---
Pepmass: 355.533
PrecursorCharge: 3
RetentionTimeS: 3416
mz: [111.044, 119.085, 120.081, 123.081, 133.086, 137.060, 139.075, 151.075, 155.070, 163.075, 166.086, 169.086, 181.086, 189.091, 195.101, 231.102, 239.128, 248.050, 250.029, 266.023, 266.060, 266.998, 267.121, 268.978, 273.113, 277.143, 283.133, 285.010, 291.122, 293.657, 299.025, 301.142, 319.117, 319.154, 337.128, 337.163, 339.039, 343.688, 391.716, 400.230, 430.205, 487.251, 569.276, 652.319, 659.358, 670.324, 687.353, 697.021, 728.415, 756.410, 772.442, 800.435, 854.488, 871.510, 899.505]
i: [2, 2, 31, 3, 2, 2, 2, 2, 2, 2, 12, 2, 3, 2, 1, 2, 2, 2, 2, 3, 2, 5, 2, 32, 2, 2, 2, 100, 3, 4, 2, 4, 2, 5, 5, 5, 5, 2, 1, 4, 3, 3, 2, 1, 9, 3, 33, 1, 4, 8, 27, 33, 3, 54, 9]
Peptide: RGTDRTLVF (confidence 0.98)
Modifications: none; Chemical formula: C46H77N15O14; Calculated mass: 1063.5774 Da; Explained intensity: 48%; Backbone bonds with an ion: 5 of 8; Neutral mass: 1063.577 Da
Fragment matches:
a8: 871.510
b6: 687.353
b7: 800.435
immonium F: 120.081
a7: 772.442
y1: 166.086
b8: 899.505
a6: 659.358
b5²⁺: 293.657
b6-NH3: 670.324
b4: 430.205
b5-NH3: 569.276
b7-H2O²⁺: 391.716

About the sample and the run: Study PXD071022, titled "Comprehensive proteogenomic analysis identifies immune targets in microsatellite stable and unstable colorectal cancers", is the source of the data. Organism of origin: Homo sapiens. The peptides were measured without protease digestion. Acquired on Orbitrap Ascend.